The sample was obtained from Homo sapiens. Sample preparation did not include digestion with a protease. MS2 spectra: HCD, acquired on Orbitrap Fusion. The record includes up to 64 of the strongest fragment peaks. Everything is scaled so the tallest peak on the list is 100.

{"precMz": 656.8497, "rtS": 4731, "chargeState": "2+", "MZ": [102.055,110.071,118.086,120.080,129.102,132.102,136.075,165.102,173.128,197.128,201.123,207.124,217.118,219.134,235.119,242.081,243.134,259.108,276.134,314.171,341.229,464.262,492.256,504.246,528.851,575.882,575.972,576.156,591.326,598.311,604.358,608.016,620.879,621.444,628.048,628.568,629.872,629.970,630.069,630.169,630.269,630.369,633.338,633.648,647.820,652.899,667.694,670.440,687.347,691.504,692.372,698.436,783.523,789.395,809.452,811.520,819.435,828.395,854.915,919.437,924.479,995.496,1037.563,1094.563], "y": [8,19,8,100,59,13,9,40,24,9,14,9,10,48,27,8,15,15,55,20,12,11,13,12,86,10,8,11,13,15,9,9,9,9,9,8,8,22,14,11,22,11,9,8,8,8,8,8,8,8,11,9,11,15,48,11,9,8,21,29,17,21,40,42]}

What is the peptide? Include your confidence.
FQIDPHSGLVTV, 99%

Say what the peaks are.
y1+ = 118.086, y2+ = 219.134, y8+ = 809.452, y9+ = 924.479, y10+ = 1037.563, b2+ = 276.134, b4+ = 504.246, b9+ = 995.496, b10+ = 1094.563, b11++ = 598.311, y2-H2O+ = 201.123, b2-NH3+ = 259.108, int(PHSGL) = 492.256, int(PHSGLV) = 591.326, H immonium = 110.071, F immonium = 120.080